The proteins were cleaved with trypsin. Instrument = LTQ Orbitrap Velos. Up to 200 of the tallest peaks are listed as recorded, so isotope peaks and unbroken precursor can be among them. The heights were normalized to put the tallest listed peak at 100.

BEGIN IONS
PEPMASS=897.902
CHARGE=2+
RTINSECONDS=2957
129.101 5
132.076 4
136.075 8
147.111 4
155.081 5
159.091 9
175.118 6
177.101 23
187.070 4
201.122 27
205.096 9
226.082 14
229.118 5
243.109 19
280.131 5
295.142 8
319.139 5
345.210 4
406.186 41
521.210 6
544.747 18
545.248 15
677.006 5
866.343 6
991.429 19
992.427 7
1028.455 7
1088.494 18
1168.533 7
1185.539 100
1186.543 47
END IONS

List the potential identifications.
- GFNQYPPPMLEDAC[Carbamidomethyl]R [99%]

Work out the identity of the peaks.
136.08 imm(Y); 175.12 y1; 177.10 a2; 187.07 internal DA; 205.10 b2; 243.11 internal NQ; 319.14 b3; 406.19 y3; 521.21 y4; 544.75 y9^2; 545.25 y9^2 13C; 991.43 y8; 992.43 y8 13C; 1088.49 y9; 1185.54 y10; 1186.54 y10 13C

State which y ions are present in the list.
y1, y3, y4, y8, y9 and y10.

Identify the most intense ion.
m/z 1185.539: y10, the last 10 residues (PPPMLEDACR), charge 1+.